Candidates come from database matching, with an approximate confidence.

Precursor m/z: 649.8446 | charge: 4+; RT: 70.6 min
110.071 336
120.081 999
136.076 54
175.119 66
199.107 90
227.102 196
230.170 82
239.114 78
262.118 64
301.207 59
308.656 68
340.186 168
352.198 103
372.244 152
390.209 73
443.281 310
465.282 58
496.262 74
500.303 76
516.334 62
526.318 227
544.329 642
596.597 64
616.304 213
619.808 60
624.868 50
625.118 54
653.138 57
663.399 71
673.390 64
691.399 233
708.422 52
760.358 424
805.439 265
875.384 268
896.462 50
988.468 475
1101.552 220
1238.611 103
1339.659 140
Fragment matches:
110.071: immonium H
120.081: immonium F
175.119: y_1
199.107: internal PE-28
227.102: internal PE
230.170: cleaved tag
239.114: internal TH
262.118: internal FN
301.207: b_1
308.656: y_5^2+
340.186: internal PEL
352.198: internal ITH
372.244: b_2
390.209: y_3
443.281: b_3
465.282: internal LITH
516.334: a_4
526.318: b_4-18
544.329: b_4
616.304: y_5
619.808: y_11^2+
663.399: a_5
673.390: b_5-18
691.399: b_5
760.358: y_7
805.439: b_6
875.384: y_8
896.462: y_16^2+
988.468: y_9
1101.552: y_10
1238.611: y_11
1339.659: y_12
Leading candidate: (tmt)-AAATFNPELITHILDGSPENTR
Confidence in the match: 99%
Molecular formula: C111[13C]4H183N30[15N]O37
Precursor mass error: -0.1 ppm
Cleavages seen: 15 of 21
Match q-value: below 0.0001
Precursor neutral mass: 2595.349 Da
Order taken from the database: P7-I10, G16-S17, P18-E19, N20-T21

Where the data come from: The biological material was derived from Mus musculus. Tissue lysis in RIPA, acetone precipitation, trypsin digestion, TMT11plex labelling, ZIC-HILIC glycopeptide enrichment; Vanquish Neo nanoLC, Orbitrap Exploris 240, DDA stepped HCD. Experimental condition: strain: C57BL/6N; sex: male and female mixed in TMT set. The protease here was trypsin. MS/MS on Orbitrap Exploris 240, fragmentation by HCD.